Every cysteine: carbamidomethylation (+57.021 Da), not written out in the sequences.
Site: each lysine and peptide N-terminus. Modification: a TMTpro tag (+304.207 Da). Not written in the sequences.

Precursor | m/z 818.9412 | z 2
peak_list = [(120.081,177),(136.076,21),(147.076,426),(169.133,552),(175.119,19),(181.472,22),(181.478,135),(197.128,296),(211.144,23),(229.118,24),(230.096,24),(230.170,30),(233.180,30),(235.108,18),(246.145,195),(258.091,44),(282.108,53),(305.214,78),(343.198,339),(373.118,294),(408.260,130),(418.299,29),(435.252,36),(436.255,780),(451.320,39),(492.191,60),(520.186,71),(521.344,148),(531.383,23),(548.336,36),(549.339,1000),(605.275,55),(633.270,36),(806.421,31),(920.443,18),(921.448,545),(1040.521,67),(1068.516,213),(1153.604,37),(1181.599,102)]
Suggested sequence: MIPCDFLIPVQ (prob. 99%)
Modified residues: only the fixed ones
Theoretical neutral mass: 1635.8689 Da
Bond coverage: 9 of 10
Termini: one end was not made by the enzyme
Order not fixed by the main ion series: P3-C4
Peak assignments: 120.081: Imm-F, 147.076: y1, 169.133: int PV-CO, 197.128: int PV, 211.144: int IP, 229.118: y2-NH3, 230.096: int PC-CO, 246.145: y2, 258.091: int PC, 305.214: whole tag, 343.198: y3, 373.118: int PCD, 408.260: a1, 436.255: b1, 520.186: int PCDF, 521.344: a2, 549.339: b2, 633.270: int PCDFL, 806.421: b4, 921.448: b5, 1040.521: a6, 1068.516: b6, 1153.604: a7, 1181.599: b7

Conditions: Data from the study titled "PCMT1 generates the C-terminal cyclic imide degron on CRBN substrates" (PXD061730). Species in the dataset: Homo sapiens and Mus musculus. Conditions of this sample: run type: fraction series; material: hippocampus; tmt channels: wild type and Crbn knockout mice (4 each); fraction: 7. Digestion: trypsin. Precursors were fragmented using HCD; instrument: Orbitrap Eclipse.